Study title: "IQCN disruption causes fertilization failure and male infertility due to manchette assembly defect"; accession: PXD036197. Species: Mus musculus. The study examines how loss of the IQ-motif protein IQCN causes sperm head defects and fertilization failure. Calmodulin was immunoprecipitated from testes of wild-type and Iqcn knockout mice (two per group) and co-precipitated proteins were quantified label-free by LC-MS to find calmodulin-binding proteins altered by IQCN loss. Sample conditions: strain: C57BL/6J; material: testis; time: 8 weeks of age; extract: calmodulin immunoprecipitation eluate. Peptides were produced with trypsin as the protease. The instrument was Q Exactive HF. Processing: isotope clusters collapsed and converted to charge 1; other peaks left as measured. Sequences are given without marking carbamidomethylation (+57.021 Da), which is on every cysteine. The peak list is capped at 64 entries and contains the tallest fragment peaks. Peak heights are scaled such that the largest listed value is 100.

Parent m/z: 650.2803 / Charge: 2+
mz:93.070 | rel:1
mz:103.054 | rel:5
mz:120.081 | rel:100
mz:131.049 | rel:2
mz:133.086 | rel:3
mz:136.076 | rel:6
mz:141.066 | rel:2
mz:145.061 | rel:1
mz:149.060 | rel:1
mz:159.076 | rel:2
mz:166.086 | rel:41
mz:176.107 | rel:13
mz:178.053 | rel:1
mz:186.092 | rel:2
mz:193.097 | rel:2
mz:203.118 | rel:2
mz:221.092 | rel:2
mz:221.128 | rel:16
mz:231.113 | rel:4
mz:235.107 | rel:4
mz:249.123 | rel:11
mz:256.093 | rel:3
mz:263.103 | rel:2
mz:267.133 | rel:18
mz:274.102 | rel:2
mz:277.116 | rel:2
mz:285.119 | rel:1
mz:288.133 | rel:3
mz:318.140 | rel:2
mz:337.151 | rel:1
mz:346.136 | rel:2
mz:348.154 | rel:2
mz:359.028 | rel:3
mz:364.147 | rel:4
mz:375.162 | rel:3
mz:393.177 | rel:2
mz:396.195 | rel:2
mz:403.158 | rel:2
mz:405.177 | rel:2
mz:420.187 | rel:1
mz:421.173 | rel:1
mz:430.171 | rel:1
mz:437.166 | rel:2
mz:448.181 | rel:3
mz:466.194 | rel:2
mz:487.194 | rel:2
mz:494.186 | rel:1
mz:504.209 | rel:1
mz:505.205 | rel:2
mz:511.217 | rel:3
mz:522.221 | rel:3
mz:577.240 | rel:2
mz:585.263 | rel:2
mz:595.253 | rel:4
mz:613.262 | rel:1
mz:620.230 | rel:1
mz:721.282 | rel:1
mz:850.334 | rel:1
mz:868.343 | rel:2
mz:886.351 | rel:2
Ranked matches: {"FTGSGYGTDFTF": "99%"}
PTMs: none
Formula: C61H78N12O20
Monoisotopic mass: 1298.5455 Da
Error: +0.4 ppm
Matched intensity: 79%
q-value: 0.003
Cleavage: one end was not made by the enzyme
Order not shown by the fragments: F1-T2, G3-S4, G5-Y6, G7-D9
Assigned peaks: 166.086 y(1), 267.133 y(2), 249.123 b(2), 393.177 b(4), 613.262 b(6), 886.351 b(9), 396.195 y(3)-H2O, 511.217 y(4)-H2O, 231.113 b(2)-H2O, 288.133 b(3)-H2O, 375.162 b(4)-H2O, 595.253 b(6)-H2O, 868.343 b(9)-H2O, 221.128 a(2), 585.263 a(6), 141.066 TG-H2O internal, 145.061 GS internal, 159.076 TG internal, 193.097 GY-CO internal, 221.092 GY internal, 235.107 DF-CO internal, 256.093 GTD-H2O internal, 263.103 DF internal, 274.102 GTD internal, 346.136 TDF-H2O internal, 364.147 TDF internal, 421.173 GTDF internal, 437.166 YGTD internal, 120.081 Imm-F, 136.076 Imm-Y